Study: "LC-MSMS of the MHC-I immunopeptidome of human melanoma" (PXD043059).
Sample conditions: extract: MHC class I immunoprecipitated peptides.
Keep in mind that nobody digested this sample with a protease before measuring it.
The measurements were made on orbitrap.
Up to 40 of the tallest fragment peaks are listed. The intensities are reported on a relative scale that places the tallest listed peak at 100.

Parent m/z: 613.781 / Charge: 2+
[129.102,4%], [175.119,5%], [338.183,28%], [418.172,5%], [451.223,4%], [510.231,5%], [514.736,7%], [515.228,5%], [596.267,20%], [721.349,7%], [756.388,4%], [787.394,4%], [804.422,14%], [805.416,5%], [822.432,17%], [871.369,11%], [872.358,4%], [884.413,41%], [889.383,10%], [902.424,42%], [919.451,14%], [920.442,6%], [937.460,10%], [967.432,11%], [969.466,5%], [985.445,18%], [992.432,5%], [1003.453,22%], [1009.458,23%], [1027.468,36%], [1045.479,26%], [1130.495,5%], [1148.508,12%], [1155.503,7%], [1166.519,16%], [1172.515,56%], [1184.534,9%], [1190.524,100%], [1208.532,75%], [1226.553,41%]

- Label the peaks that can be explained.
  y2 (338.183), y4 (510.231), y6 (822.432), y7 (937.460), b8 (889.383), b9 (1045.479), y6-H2O (804.422), y7-H2O (919.451), y7-NH3 (920.442), b8-H2O (871.369), b8-NH3 (872.358), b9-H2O (1027.468), parent (1226.553)

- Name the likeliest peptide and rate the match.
  SSDDRRGDRY [99%]

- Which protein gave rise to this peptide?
  RNA-binding protein 5 (RBM5, P52756), residues 42 to 51.

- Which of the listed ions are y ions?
  y2, y4, y6 and y7.

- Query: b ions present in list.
  b8 and b9.